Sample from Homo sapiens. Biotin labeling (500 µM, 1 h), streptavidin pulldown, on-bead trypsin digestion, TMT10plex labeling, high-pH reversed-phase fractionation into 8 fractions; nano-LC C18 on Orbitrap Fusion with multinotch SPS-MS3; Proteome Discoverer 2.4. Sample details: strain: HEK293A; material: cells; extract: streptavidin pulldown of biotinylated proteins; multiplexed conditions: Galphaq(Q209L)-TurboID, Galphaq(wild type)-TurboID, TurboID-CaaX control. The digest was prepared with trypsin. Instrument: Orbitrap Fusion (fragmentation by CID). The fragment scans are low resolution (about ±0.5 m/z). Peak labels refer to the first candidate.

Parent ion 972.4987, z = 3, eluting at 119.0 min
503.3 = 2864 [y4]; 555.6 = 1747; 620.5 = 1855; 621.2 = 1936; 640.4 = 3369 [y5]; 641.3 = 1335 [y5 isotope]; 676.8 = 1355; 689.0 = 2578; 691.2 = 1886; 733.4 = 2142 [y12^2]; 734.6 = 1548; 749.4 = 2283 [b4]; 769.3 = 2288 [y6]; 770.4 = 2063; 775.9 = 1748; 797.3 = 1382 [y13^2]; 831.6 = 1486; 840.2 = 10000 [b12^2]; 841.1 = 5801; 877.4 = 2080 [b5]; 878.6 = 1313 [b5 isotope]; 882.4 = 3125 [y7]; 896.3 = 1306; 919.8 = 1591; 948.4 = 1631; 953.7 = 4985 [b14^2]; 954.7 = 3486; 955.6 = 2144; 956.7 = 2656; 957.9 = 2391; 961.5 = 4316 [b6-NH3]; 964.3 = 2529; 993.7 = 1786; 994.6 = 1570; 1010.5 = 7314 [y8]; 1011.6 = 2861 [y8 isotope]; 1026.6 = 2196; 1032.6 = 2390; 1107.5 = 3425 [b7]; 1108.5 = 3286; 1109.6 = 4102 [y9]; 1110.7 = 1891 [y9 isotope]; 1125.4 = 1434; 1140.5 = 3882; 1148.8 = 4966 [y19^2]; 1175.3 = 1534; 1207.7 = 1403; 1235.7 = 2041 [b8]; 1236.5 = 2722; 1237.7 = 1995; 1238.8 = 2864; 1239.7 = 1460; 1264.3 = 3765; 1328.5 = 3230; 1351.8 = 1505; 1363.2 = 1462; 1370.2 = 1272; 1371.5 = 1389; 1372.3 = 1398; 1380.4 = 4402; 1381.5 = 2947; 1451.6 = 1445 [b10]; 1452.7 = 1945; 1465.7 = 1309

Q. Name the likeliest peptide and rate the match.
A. (+304.21)-SLDEQTEQSENLQVQLEHLQSR
Est. probability: 99%

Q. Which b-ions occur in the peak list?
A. b4, b5, b7, b8, b10, b12 and b14.

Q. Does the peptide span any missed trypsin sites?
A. The peptide contains none.

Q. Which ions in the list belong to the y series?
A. y4, y5, y6, y7, y8, y9, y12, y13 and y19.